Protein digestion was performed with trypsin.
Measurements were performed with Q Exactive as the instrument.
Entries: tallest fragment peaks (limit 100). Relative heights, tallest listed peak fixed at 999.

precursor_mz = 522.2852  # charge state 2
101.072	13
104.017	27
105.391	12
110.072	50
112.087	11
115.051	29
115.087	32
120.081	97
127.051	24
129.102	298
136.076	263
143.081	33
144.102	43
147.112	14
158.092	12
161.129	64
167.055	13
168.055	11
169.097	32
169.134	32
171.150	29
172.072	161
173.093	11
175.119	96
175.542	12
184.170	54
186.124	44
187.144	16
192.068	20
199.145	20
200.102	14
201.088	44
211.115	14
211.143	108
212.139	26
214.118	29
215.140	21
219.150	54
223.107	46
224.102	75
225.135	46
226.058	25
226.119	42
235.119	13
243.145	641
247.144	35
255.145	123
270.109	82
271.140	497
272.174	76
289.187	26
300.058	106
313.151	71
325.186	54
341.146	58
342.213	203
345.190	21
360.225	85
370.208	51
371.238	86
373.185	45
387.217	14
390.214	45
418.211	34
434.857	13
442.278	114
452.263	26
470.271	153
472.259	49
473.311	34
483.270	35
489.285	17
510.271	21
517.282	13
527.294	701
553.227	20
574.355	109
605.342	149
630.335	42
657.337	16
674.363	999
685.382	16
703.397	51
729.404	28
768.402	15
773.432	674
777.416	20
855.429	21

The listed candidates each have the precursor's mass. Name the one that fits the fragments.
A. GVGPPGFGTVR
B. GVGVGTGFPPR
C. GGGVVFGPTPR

C
Series b and y, matched ions: 2 for A, 5 for B and 12 for C.

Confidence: confident, 99%
Peaks accounted for:
- 674.363: y6
- 527.294: y5
- 773.432: y7
- 243.145: a4
- 271.140: b4
- 342.213: a5
- 172.072: b3
- 470.271: y4
- 255.145: y2-NH3
- 120.081: imm(F)
- 175.119: y1
- 272.174: y2
- 219.150: int(VF-CO)
- 370.208: b5
- 247.144: int(VF)
- 115.051: b2
- 171.150: int(VV-CO)
- 214.118: int(GGV)
- 452.263: y4-H2O
- 510.271: y5-NH3
- 199.145: int(VV)
- 489.285: a6
- 657.337: y6-NH3
- 387.217: y7²⁺
- 517.282: b6
- 158.092: y1-NH3
- 112.087: imm(R-NH3)